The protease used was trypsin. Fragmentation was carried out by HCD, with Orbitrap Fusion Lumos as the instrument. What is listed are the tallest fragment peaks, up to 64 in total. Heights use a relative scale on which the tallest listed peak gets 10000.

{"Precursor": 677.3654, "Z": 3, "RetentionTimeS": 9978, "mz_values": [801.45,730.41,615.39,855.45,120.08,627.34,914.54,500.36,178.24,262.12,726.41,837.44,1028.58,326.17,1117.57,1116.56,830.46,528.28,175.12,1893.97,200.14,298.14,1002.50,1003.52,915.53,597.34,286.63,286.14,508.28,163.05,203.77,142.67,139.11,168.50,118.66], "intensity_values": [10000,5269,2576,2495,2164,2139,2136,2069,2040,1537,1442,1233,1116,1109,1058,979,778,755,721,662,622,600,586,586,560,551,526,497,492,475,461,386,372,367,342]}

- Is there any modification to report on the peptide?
  No.

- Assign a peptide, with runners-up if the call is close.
  TPLDTVVEFNIADDLLVR
Est. probability: 99%

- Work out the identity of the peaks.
  175.12 → y1
500.36 → y4
615.39 → y5
730.41 → y6
801.45 → y7
914.54 → y8
1028.58 → y9
627.34 → b6
726.41 → b7
855.45 → b8
1116.56 → b10
837.44 → b8-H2O
262.12 → internal-FN
326.17 → internal-PLD
120.08 → imm F
1117.57 → b10 isotope

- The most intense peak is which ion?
  The ion y7 gives the peak at m/z 801.45; it corresponds to the last 7 residues (ADDLLVR), charge 1+.

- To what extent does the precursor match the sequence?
  Error in ppm: +0.6 (calculated m/z 677.3650).

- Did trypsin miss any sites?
  No missed sites.

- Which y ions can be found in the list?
  y1, y4, y5, y6, y7, y8 and y9.